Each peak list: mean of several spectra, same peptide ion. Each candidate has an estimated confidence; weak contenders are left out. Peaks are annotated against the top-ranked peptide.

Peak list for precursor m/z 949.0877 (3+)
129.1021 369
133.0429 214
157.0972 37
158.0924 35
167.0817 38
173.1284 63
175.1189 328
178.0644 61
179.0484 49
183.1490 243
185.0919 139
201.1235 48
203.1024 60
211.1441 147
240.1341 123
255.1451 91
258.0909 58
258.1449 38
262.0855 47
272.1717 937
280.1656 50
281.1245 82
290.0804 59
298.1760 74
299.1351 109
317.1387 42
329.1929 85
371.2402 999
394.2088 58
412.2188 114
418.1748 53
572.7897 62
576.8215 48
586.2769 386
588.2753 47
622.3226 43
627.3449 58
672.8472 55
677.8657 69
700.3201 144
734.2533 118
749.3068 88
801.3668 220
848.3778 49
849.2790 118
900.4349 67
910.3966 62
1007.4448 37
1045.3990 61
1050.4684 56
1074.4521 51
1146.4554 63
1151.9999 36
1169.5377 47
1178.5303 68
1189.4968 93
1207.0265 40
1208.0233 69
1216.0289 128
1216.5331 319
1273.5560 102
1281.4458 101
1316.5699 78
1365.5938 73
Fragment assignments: 175.1189 is y1 +R, 272.1717 is y2 +P, 329.1929 is y3 +G, 586.2769 is y5 +PC(cam), 700.3201 is y6 +N, 801.3668 is y7 +T, 900.4349 is y8 +V, 185.0919 is b2 +PS, 299.1351 is b3 +N, 158.0924 is y1-NH3, 255.1451 is y2-NH3, 1050.4684 is y19-H2O^2+, 1216.5331 is y22-H2O^2+, 1365.5938 is y25-H2O^2+, 167.0817 is b2-H2O, 281.1245 is b3-H2O, 157.0972 is a2, 240.1341 is int. IGS-H2O, 258.1449 is int. IGS, 412.2188 is int. VTNP, 418.1748 is int. C(cam)EK, 133.0429 is imm C(cam)
Candidates:
1. PSNPC(cam)ATTNAC(cam)EKPIGSC(cam)VTNPC(cam)GPR | very likely
Bond coverage: 9 of 25
Protein match: Keratin, type I cuticular Ha3-II (KRT33B, Q14525)
Protein's organism: Homo sapiens

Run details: The biological source of the sample is Homo sapiens. Which fragmentation method? HCD.